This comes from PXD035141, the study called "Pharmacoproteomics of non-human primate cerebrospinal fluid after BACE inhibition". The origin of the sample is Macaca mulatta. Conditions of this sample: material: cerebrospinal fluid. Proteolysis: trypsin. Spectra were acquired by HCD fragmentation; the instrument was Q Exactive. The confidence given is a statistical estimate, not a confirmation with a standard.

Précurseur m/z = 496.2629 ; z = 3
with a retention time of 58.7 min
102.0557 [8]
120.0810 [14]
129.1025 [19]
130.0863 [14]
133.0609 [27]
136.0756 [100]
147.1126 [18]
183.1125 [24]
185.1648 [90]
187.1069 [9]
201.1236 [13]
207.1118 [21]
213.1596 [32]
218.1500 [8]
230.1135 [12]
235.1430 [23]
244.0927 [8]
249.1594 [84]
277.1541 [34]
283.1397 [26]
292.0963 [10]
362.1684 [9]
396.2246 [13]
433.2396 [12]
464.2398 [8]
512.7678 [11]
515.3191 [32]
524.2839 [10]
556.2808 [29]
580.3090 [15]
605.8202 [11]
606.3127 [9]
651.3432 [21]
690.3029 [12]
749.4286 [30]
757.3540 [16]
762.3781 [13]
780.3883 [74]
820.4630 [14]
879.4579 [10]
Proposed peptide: IYVSGM(ox)APHPSLAK (prob. 0.99)
Formula: C67H107N17O19S; Error: +1.3 ppm; Explained intensity: 47%; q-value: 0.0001
Peak annotations: 129.1025 = y1-H2O, 130.0863 = y1-NH3, 136.0756 = imm. Y, 147.1126 = y1, 187.1069 = int(VS), 201.1236 = y2-NH3, 218.1500 = y2, 249.1594 = a2, 277.1541 = b2, 292.0963 = int(SGM(ox)), 512.7678 = y10^2, 515.3191 = y5, 524.2839 = y11-CH4SO^2, 556.2808 = y11^2, 605.8202 = y12^2, 749.4286 = y7, 820.4630 = y8
Looks chimeric with: LVEAFGGATK/2 at m/z 496.77, with 213.1596 = b2, 433.2396 = y5, 580.3090 = y6, 651.3432 = y7, 780.3883 = y8, 879.4579 = y9